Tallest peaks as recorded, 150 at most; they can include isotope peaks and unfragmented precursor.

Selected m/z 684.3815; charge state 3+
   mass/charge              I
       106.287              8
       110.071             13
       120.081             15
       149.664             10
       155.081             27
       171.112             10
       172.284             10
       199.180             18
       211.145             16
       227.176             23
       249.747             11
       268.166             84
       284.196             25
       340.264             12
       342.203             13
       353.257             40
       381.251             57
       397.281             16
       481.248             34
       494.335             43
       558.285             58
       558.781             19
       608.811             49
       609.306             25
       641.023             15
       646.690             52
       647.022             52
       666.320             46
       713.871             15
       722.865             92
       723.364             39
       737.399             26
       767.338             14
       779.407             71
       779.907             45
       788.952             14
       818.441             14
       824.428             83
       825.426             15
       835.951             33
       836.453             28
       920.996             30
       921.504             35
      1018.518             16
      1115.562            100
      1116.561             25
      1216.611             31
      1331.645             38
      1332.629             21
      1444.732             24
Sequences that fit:
1. LPGLLIIDTPGHSSFTNLR (0.99)
PTMs: none | Precursor mass error: +0.8 ppm | Bonds covered: 13 of 18 | Taxon: Toxoplasma gondii
Marked peaks: 110.071 -> imm. H; 120.081 -> imm. F; 155.081 -> int PG; 171.112 -> int GL; 199.180 -> int LL-CO; 211.145 -> b2; 227.176 -> int LL; 268.166 -> b3; 284.196 -> int GLL; 342.203 -> int IID; 353.257 -> a4; 381.251 -> b4; 397.281 -> int GLLI; 481.248 -> y8^2; 494.335 -> b5; 558.285 -> y10^2; 558.781 -> y10^2 13C; 608.811 -> y11^2; 646.690 -> y18^3; 647.022 -> y18^3 13C; 666.320 -> y12^2; 722.865 -> y13^2; 723.364 -> y13^2 13C; 737.399 -> y6; 779.407 -> y14^2; 779.907 -> y14^2 13C; 824.428 -> y7; 825.426 -> y7 13C; 835.951 -> y15^2; 836.453 -> y15^2 13C; 920.996 -> y17^2; 921.504 -> y17^2 13C; 1018.518 -> y9; 1115.562 -> y10; 1116.561 -> y10 13C; 1216.611 -> y11; 1331.645 -> y12; 1444.732 -> y13

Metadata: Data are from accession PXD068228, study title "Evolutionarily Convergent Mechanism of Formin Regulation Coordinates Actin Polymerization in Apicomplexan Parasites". Species of origin: Toxoplasma gondii ME49. Sample conditions: strain: ME49; extract: in-gel tryptic digest. Digest: trypsin. Mass spectrometer used: Orbitrap Eclipse.